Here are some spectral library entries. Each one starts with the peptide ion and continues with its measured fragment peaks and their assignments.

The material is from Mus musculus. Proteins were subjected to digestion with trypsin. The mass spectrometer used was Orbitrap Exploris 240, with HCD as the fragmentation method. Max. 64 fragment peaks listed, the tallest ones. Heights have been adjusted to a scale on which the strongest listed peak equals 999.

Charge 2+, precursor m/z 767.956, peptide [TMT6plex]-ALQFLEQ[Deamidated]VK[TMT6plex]
110.070 394, 120.079 589 imm F, 133.041 46, 136.074 331, 155.079 48,
156.075 52, 157.095 65, 159.089 63, 173.147 58, 175.116 89,
185.126 68, 186.150 51, 188.157 52, 197.125 48, 199.105 50,
213.084 51, 227.099 50, 228.105 212, 229.097 57, 230.166 999 cleaved tag,
235.114 44, 242.146 58 internal-LQ, 248.176 223, 253.126 57, 273.208 94 a1,
285.129 54, 293.176 52, 301.202 350 b1, 328.165 48, 330.265 46,
376.270 478 y1, 386.291 49 a2, 389.211 56 internal-LQF, 414.285 302 b2, 447.305 49,
471.303 49, 475.337 159 y2, 482.766 62, 516.291 72, 525.784 43,
542.341 395 b3, 553.047 51, 585.348 235, 586.359 45, 604.377 169 y3,
613.377 49, 657.366 237, 661.413 118 a4, 670.807 69, 689.407 323 b4,
733.416 224 y4, 802.487 191 b5, 846.500 216 y5, 931.529 221 b6, 993.566 171 y6,
1032.571 50 a7, 1060.571 247 b7, 1104.592 69 y7-17, 1121.622 123 y7, 1159.641 61 b8,
1234.702 87 y8, 1376.776 131, 1377.779 134, 1379.785 111
Confidence: very strong

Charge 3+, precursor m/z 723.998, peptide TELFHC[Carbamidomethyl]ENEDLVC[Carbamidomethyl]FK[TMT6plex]
110.070 204 imm H, 116.015 25, 117.101 42, 120.079 106 imm F, 133.041 162 imm C(cam),
140.069 41, 168.063 24, 185.089 32, 185.162 23, 201.120 34,
203.099 215 a2, 227.063 25 internal-ED-18, 230.166 187 cleaved tag, 231.094 270 b2, 244.089 26 internal-EN,
245.073 25 internal-ED, 260.102 24 internal-VC[Carbamidomethyl], 263.081 51, 280.107 115, 285.130 55 internal-FH,
290.076 22 internal-C[Carbamidomethyl]E, 298.092 80 internal-HC[Carbamidomethyl], 333.181 27, 342.186 59 y3^2, 344.176 76 b3,
376.270 538 y1, 398.212 52 internal-LFH, 427.133 23 internal-HC[Carbamidomethyl]E, 445.159 36 internal-FHC[Carbamidomethyl], 523.336 619 y2,
541.173 38 internal-HC[Carbamidomethyl]EN, 574.198 20 internal-FHC[Carbamidomethyl]E, 600.304 100 a5, 610.287 21 b5-18, 628.298 121 b5,
645.325 21, 648.183 49, 665.353 22 y3-18, 666.336 28 y3-17, 670.214 41,
683.363 999 y3, 687.280 32, 760.331 33 a6, 768.212 37, 782.429 208 y4,
785.238 195, 788.325 88 b6, 801.321 38, 817.277 25, 889.372 21 a7,
895.510 26 y5, 915.278 21, 917.366 80 b7, 930.361 34, 932.302 83,
1028.364 39, 1031.407 72 b8, 1045.386 134, 1160.449 45 b9, 1174.424 21,
1257.461 30 b10-18, 1258.450 51 b10-17, 1275.472 286 b10, 1388.554 36 b11
Confidence: very strong

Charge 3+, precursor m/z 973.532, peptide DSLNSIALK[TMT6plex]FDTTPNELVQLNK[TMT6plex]
110.070 145, 115.085 76, 120.079 134 imm F, 136.074 83, 159.089 78,
167.079 65, 175.069 79 a2, 201.120 103 internal-SL, 202.079 97 internal-NS, 203.063 123 b2,
212.100 378 internal-PN, 228.098 72, 228.108 157, 228.130 100 internal-LN, 230.166 999 cleaved tag,
244.089 67 internal-NE, 248.177 162, 270.141 77, 297.151 117 internal-SLN-18, 298.136 214 b3-18,
313.239 82, 315.161 130 internal-SLN, 316.145 73 b3, 330.266 97, 341.140 500 internal-PNE,
357.171 114 internal-NEL, 367.155 95, 376.270 463 y1, 409.201 76, 412.175 64 b4-18,
454.223 243 internal-PNEL, 473.285 80 y2-17, 490.311 886 y2, 499.206 146 b5-18, 517.216 171 b5,
542.377 261 internal-ALK[TMT6plex], 585.278 76, 603.393 760 y3, 620.351 124 internal-K[TMT6plex]FD, 689.440 70 internal-ALK[TMT6plex]F,
713.437 96 y4-18, 714.420 221 y4-17, 731.449 922 y4, 733.432 160 internal-LK[TMT6plex]FD, 761.411 126,
804.471 258, 822.445 69, 830.515 550 y5, 874.493 80, 887.502 89,
943.596 187 y6, 988.556 82, 1006.561 138, 1073.647 82, 1110.125 67,
1145.147 71 y16^2, 1171.667 194 b9, 1219.672 64, 1283.733 205 y9, 1319.735 63,
1346.698 84, 1433.765 142 b11, 1535.807 64, 1635.855 67 b13
Confidence: very strong